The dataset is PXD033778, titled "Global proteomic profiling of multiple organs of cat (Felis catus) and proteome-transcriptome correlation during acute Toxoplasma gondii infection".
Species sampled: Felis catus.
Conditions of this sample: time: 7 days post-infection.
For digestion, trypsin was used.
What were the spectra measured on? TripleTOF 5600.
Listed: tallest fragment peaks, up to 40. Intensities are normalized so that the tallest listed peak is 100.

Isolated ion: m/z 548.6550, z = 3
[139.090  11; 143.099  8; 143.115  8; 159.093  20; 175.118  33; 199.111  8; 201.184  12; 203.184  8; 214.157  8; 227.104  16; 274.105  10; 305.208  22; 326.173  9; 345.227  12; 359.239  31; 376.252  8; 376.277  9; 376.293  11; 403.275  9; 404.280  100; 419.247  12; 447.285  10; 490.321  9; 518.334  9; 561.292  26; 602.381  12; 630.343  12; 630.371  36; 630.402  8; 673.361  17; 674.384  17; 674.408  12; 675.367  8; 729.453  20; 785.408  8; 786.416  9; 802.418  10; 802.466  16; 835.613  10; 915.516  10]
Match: (itraq8)-VPEVLQLSDALR (99%)
Modifications: an iTRAQ 8-plex tag on the N-terminus; Formula: C66[13C]7H126N19[15N]O22; Mass error: -7.8 ppm; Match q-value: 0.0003; Species: Felis catus; Observed mass: 1642.943 Da; Order not shown by the fragments: P2-E3, L5-Q6, S8-D9, A10-L11
Matched peaks:
mz,ion
175.118,y1
227.104,PE internal
359.239,y3
376.293,a1
404.280,b1
561.292,y5
602.381,a3
630.371,b3
674.384,y6
729.453,b4
785.408,y7-NH3
915.516,y8